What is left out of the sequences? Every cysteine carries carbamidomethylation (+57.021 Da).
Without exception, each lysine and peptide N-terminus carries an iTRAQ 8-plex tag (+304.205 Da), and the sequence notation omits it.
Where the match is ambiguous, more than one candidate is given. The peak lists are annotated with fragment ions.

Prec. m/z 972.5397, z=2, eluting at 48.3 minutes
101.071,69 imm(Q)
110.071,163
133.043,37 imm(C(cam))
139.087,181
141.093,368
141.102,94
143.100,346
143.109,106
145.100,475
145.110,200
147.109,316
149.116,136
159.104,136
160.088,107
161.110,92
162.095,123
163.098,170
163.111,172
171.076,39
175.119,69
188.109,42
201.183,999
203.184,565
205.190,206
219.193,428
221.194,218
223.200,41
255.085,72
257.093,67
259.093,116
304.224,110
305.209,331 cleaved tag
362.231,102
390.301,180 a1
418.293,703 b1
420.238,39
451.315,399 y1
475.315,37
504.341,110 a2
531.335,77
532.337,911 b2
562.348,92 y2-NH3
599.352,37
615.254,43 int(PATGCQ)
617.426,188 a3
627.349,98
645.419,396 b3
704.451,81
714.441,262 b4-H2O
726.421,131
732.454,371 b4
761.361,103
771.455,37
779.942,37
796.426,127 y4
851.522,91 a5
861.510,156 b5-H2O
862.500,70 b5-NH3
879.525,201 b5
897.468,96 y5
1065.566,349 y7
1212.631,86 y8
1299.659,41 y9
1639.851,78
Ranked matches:
  LNISFPATGCQK 99%
Molecular formula: C72[13C]14H142N22[15N]2O24S
Precursor mass error: -5.7 ppm
Matched intensity: 43%
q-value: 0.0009
Organism: Homo sapiens
Neutral mass: 1943.065 Da
Order not fixed by the main ion series: P6-A7, G9-Q11

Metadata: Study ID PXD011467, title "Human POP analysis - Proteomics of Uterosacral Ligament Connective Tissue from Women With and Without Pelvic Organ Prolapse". Organism: Homo sapiens. Proteins were cut into peptides with trypsin. MS instrument: Q Exactive.